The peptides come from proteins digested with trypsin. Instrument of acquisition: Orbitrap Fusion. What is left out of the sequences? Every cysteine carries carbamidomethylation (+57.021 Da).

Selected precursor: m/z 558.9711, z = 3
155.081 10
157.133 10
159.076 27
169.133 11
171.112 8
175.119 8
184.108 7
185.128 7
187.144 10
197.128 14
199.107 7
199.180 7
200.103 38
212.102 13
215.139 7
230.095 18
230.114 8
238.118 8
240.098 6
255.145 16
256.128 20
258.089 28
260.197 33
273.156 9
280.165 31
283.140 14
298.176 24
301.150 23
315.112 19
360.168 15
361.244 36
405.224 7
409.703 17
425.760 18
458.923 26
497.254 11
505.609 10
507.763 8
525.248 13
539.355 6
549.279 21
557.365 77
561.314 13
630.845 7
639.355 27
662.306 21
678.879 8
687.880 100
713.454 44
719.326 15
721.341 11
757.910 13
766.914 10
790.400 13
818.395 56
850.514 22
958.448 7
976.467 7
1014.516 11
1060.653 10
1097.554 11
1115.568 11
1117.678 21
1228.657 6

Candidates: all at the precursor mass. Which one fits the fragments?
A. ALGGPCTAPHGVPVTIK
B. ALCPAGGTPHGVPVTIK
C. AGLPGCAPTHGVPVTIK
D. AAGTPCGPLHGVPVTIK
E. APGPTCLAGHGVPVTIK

Candidate D. Ion matches (b and y): 7 for A, 7 for B, 6 for C, 13 for D and 6 for E.

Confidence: confident, 99%
What each peak is: y2 260.197; y3 361.244; y5 557.365; y7 713.454; y8 850.514; y8 2+ 425.760; y10 1060.653; y11 1117.678; y12 2+ 639.355; y13 2+ 687.880; y15 2+ 766.914; b3 200.103; b4 301.150; y5-H2O 539.355; y12-NH3 2+ 630.845; y13-H2O 2+ 678.879; y15-H2O 2+ 757.910; b4-H2O 283.140; a4 273.156; int GP 155.081; int GT 159.076; int VP-CO 169.133; int TP-CO 171.112; int TI-CO 187.144; int VP 197.128; int TP 199.107; int AGT-H2O 212.102; int TI 215.139; int PC-CO 230.095; int AGT 230.114; int GTP-H2O 238.118; int GTP 256.128; int PC 258.089; int PVT-H2O 280.165; int PVT 298.176; int PCG 315.112; int GPLH 405.224; int PCGPL 525.248; int PCGPLH 662.306